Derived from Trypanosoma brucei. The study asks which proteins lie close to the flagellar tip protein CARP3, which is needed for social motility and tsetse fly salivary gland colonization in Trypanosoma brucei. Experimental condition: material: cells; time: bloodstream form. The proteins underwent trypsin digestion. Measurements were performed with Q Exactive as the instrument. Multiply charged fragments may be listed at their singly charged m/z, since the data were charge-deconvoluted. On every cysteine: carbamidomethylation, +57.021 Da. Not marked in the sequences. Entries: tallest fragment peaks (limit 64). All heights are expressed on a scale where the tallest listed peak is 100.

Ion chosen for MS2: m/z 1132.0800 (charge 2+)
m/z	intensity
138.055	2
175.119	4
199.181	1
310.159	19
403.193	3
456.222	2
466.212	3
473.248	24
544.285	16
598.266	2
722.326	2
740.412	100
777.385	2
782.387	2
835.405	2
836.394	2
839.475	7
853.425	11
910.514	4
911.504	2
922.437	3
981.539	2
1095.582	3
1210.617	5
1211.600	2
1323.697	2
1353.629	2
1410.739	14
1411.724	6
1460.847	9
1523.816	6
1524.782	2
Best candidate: AADQK(bio)ISIDNAAVPVAPSNR, probability 90%
Modified residues: biotinylation on K5 | Calculated monoisotopic mass: 2262.1427 Da | Precursor mass error: +1.2 ppm | Matched intensity: 80% | Bonds covered: 12 of 19 | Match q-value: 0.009 | Protein: U-box domain-containing protein (Tb03.25B21.20, Q57XK6) | Residues: 507-526 | Species: Trypanosoma brucei | Order taken from the database: A1-K5, P14-V15, P17-N19
Assigned peaks: 175.119 = y1, 456.222 = y4-NH3, 473.248 = y4, 544.285 = y5, 598.266 = internal DQK(bio), 722.326 = b5-H2O, 740.412 = y7, 835.405 = b6-H2O, 836.394 = b6-NH3, 839.475 = y8, 853.425 = b6, 910.514 = y9, 922.437 = b7-H2O, 981.539 = y10, 1095.582 = y11, 1210.617 = y12, 1323.697 = y13, 1353.629 = b11, 1410.739 = y14, 1523.816 = y15